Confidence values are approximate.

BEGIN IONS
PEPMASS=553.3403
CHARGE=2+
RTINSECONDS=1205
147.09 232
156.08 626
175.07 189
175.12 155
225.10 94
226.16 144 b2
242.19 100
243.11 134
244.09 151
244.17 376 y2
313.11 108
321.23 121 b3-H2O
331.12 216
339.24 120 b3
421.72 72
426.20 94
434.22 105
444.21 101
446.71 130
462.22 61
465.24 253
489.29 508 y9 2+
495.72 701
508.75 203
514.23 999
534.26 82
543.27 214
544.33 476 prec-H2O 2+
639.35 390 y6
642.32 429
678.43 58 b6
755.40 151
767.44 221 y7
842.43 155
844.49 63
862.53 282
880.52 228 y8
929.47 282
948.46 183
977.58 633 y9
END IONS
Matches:
- KPLKPNPSPK (confidence 99%)
Mods: none
Calculated monoisotopic mass: 1104.6655 Da
Mass error: +0.5 ppm
Cleavages seen: 6 of 9
Order not shown by the fragments: P5-N6, P7-S8, P9-K10

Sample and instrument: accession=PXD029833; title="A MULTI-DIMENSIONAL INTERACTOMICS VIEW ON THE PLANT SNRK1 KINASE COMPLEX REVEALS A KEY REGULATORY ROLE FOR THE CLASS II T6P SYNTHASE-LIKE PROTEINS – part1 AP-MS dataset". Organism of origin: Arabidopsis thaliana. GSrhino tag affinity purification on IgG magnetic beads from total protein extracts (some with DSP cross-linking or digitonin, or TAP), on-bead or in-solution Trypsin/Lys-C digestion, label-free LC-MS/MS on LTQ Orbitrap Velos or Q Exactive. The protease here was trypsin.